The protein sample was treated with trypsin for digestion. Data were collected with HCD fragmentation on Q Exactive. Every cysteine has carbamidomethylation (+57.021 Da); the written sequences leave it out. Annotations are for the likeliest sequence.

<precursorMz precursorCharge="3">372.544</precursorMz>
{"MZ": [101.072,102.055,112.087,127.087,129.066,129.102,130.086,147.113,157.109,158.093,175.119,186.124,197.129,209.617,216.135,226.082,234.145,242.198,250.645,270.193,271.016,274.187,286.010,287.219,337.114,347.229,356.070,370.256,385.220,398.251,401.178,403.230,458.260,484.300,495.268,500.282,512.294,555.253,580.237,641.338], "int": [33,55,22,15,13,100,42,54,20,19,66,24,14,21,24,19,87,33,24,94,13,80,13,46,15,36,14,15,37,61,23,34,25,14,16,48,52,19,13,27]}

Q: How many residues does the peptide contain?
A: 9 residues long.

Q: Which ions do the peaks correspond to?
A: y(1)-H2O = 129.102, b(2) = 270.193, y(2) = 234.145, b(3) = 398.251, immonium E = 102.055, y(1) = 147.113, b(4) = 512.294, y(1)-NH3 = 130.086, y(3) = 347.229, a(2) = 242.198, immonium Q = 101.072, b(5) = 641.338, y(4)-NH3 = 458.260, y(2)-H2O = 216.135, immonium R-NH3 = 112.087, b(4)-NH3 = 495.268, b(2)-NH3^2 = 127.087, a(3) = 370.256, a(4) = 484.300

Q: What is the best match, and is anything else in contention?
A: RLQNEQLSK
Match probability: 99%